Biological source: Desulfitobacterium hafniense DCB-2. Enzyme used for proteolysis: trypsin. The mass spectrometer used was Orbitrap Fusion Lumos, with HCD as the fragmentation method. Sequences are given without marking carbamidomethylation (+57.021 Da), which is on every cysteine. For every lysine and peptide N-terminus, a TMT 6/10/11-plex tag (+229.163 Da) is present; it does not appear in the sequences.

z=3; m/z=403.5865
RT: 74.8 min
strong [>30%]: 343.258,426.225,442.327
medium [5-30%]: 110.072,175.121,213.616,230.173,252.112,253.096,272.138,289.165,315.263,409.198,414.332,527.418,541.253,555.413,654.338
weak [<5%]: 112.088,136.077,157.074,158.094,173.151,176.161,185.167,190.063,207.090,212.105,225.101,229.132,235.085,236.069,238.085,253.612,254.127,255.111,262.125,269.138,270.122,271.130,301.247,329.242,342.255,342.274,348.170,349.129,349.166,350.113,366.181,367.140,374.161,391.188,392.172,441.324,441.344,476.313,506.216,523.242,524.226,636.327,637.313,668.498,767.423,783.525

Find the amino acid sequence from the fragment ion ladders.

The 3+ precursor at m/z 403.5865 corresponds to a neutral mass of 1207.738 Da.

For the y series, read from the C-terminus and start from water plus a proton (19.018):
y1 175.121: +156.103 = R
y2 289.165: +114.044 = N
y3 426.225: +137.060 = H
y4 541.253: +115.028 = D
y5 654.338: +113.085 = L/I
y6 767.423: +113.085 = L/I
What is left from the last y ion to MH+: 441.32 = a gap consistent with L/I + V, after taking off the terminal +229.16

b series, reading in from the N-terminus, initial value a proton (1.007):
b1 343.258: +342.251 = L/I with the terminal +229.16
b2 442.327: +99.069 = V
b3 555.413: +113.086 = L/I
b4 668.498: +113.085 = L/I
b5 783.525: +115.027 = D
Going from the last b ion to the whole peptide (MH+ minus water): 407.21 = an unread stretch

LVILDHNR, calculated mass 1207.724 Da, is the peptide that was matched. Telling L from I takes more than these masses.

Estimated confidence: 0.99
Labelled peaks:
* 175.121 = y(1)
* 289.165 = y(2)
* 426.225 = y(3)
* 213.616 = y(3)²⁺
* 541.253 = y(4)
* 271.130 = y(4)²⁺
* 654.338 = y(5)
* 767.423 = y(6)
* 343.258 = b(1)
* 442.327 = b(2)
* 555.413 = b(3)
* 668.498 = b(4)
* 783.525 = b(5)
* 158.094 = y(1)-NH3
* 272.138 = y(2)-NH3
* 409.198 = y(3)-NH3
* 523.242 = y(4)-H2O
* 524.226 = y(4)-NH3
* 262.125 = y(4)-H2O²⁺
* 636.327 = y(5)-H2O
* 637.313 = y(5)-NH3
* 315.263 = a(1)
* 414.332 = a(2)
* 527.418 = a(3)
* 225.101 = internal DH-CO
* 252.112 = internal HN
* 253.096 = internal DH
* 366.181 = internal LDH
* 367.140 = internal DHN
* 110.072 = imm. H
* 112.088 = imm. R-NH3
* 230.173 = cleaved tag